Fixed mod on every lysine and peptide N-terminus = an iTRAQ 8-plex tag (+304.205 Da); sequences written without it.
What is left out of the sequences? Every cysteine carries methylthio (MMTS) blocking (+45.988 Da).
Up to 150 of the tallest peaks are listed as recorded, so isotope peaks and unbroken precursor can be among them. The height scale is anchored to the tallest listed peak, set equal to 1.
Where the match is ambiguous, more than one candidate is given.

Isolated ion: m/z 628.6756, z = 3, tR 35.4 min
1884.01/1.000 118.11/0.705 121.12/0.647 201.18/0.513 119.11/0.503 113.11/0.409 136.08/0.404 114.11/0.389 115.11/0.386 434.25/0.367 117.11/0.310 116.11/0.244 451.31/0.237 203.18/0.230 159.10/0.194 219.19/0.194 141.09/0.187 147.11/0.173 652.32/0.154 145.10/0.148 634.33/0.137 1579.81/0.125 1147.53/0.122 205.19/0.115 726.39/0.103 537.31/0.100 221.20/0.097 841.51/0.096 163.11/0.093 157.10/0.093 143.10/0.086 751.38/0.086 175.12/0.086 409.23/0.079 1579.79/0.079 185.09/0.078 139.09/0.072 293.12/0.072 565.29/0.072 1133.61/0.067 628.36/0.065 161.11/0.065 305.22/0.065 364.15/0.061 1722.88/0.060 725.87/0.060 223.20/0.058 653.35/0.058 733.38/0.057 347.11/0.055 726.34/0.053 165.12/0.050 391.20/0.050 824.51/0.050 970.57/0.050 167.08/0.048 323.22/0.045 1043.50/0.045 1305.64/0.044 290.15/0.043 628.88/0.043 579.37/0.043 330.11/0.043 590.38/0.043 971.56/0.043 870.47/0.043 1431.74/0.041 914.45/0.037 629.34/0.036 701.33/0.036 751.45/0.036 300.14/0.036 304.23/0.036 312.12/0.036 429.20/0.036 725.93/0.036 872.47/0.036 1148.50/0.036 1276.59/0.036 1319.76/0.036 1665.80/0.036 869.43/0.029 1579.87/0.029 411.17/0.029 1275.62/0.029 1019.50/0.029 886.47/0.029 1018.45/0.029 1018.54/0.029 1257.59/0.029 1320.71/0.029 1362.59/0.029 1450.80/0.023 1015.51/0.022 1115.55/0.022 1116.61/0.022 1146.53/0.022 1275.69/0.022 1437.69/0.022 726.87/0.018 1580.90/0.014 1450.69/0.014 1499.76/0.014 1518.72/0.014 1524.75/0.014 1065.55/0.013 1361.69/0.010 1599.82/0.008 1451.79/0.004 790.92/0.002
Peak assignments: p+ (1884.01), reporter (118.11), reporter (121.12), reporter (119.11), reporter (113.11), imm Y (136.08), reporter (114.11), reporter (115.11), b1+ (434.25), reporter (117.11), reporter (116.11), y1+ (451.31), b3+ (652.32), y4+ (841.51), b4+ (751.38), b2+ (565.29), y6+ (1133.61), YEA internal (364.15), b4-H2O+ (733.38), b6+ (1043.50), b5+ (914.45)
Sequence: EMSVYEAYRK
Reliability: confident
Alternative assignments: none close
Formula: C70[13C]14H134N20[15N]2O24S | Calculated monoisotopic mass: 1883.0072 Da | Intensity explained: 53% | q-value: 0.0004 | Protein match: Plectin (PLEC, Q15149) | Taxon: Homo sapiens | Observed mass: 1883.005 Da | Stretches of unproven order: A7-R9

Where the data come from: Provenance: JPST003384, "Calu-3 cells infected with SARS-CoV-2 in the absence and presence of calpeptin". This one is from Homo sapiens. The sample: strain: Calu-3; material: cells. Protein digestion was performed with trypsin. MS used: TripleTOF 5600.